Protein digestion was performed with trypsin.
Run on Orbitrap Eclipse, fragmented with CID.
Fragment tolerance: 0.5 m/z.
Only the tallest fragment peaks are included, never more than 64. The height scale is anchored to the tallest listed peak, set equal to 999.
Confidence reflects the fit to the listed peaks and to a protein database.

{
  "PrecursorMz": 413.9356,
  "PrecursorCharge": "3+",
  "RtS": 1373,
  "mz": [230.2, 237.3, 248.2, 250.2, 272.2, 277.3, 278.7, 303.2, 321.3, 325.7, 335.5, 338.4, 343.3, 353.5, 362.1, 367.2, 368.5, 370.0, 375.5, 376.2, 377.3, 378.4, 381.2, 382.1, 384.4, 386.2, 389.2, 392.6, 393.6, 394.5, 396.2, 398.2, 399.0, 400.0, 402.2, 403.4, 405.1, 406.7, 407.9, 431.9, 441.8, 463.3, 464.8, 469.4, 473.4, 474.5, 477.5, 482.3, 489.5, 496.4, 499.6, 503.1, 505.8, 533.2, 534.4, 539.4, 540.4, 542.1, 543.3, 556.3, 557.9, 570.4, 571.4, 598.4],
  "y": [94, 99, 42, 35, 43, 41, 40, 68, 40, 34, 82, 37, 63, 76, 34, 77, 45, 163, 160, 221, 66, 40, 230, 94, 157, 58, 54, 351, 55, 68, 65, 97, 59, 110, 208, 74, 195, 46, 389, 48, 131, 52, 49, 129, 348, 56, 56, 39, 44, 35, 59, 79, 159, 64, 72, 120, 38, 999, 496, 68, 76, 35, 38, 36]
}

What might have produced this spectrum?
[TMT6plex]-LRGPNPK[TMT6plex] (85%)

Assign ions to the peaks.
237.3	y2++
375.5	b5-H2O++
376.2	y1
377.3	y1 13C
384.4	b5++
407.9	p-H2O+++
473.4	y2
474.5	y2 13C
539.4	b3-NH3
540.4	b3-NH3 13C
556.3	b3

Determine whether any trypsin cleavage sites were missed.
Total missed: 1 (after R2).

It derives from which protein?
Nucleolar transcription factor 1 (Ubtf, P25976), residues 659 to 665.